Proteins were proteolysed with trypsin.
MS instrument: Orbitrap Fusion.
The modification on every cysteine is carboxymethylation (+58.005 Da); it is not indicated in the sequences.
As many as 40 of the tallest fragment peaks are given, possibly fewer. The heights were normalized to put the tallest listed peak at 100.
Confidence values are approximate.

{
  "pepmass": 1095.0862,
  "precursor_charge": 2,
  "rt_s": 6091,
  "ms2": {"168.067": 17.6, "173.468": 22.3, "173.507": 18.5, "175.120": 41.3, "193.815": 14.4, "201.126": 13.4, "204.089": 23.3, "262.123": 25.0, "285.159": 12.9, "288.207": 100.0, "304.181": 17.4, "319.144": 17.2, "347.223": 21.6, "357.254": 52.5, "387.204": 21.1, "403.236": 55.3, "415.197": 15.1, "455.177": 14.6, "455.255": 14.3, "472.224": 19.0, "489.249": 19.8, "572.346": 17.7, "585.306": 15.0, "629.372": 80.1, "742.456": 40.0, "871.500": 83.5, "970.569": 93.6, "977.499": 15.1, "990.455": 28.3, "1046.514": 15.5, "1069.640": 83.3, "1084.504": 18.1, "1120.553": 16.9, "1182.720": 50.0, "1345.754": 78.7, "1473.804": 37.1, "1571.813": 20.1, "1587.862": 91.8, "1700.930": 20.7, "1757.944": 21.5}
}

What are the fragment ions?
y9	970.569
y14	1587.862
y8	871.500
y10	1069.640
y6	629.372
y12	1345.754
y3	357.254
y11	1182.720
y7	742.456
y13	1473.804
b9-NH3	990.455
internal FN	262.123
y16	1757.944
y15	1700.930
b5	489.249
b5-NH3	472.224
y5	572.346
internal FNG	319.144
b10	1120.553
b4-NH3	415.197
b6-NH3	585.306
internal NGL	285.159

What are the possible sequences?
  AVFNGLNQM[+31.9898]IVVELGTNPLK (90%)

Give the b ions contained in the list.
b5 and b10.

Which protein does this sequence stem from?
Decorin (DCN, Q9XSD9), residues 169 to 188; it is shared, with other genes numbering 5.

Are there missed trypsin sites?
No site was missed.